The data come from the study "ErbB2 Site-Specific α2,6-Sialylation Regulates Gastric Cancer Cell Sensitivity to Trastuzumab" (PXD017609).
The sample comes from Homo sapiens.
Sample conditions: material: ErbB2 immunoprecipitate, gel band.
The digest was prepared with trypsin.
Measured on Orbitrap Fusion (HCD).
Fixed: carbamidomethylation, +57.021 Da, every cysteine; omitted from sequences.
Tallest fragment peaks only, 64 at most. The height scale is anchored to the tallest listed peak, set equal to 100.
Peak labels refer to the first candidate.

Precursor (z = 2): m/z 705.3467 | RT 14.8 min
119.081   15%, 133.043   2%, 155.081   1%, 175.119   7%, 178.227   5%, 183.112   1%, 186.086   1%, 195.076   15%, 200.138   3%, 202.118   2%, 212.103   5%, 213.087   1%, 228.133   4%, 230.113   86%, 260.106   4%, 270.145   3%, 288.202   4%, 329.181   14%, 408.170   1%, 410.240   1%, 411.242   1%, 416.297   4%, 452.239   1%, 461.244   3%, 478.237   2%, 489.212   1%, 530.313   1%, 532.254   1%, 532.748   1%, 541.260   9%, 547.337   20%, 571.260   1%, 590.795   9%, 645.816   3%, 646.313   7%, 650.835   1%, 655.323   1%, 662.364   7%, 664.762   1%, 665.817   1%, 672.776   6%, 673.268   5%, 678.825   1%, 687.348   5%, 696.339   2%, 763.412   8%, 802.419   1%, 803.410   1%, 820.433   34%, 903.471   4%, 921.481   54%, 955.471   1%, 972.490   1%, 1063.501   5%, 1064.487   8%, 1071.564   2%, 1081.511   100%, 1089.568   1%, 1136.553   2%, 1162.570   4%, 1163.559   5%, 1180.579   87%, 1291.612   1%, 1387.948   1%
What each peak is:
m/z 175.119: y1 +R
m/z 288.202: y2 +L
m/z 416.297: y3 +K
m/z 547.337: y4 +M
m/z 662.364: y5 +D
m/z 763.412: y6 +T
m/z 820.433: y7 +G
m/z 921.481: y8 +T
m/z 461.244: y8^2
m/z 1081.511: y9 +C
m/z 541.260: y9^2
m/z 1180.579: y10 +V
m/z 590.795: y10^2
m/z 230.113: b2 +TQ
m/z 329.181: b3 +V
m/z 489.212: b4 +C
m/z 530.313: y4-NH3
m/z 802.419: y7-H2O
m/z 803.410: y7-NH3
m/z 903.471: y8-H2O
m/z 452.239: y8-H2O^2
m/z 1063.501: y9-H2O
m/z 1064.487: y9-NH3
m/z 532.254: y9-H2O^2
m/z 532.748: y9-NH3^2
m/z 1162.570: y10-H2O
m/z 1163.559: y10-NH3
m/z 1291.612: y11-NH3
m/z 645.816: y11-H2O^2
m/z 646.313: y11-NH3^2
m/z 212.103: b2-H2O
m/z 213.087: b2-NH3
m/z 202.118: a2
m/z 696.339: precursor-H2O^2
m/z 200.138: internal QV-CO
m/z 228.133: internal QV
m/z 260.106: internal VC
m/z 133.043: Imm-C(cam)
ID: TQVCTGTDMKLR
P(correct): 0.99
PTMs: only the fixed ones
Chemical formula: C56H100N18O20S2
Calculated mass: 1408.6803 Da
Explained intensity: 87%
Bond coverage: 10 of 11
Protein match: Receptor tyrosine-protein kinase erbB-2 (ERBB2, P04626)
Protein positions: 23-34
Organism: Homo sapiens
Peptide ends: one end was not made by the enzyme
Stretches of unproven order: T1-Q2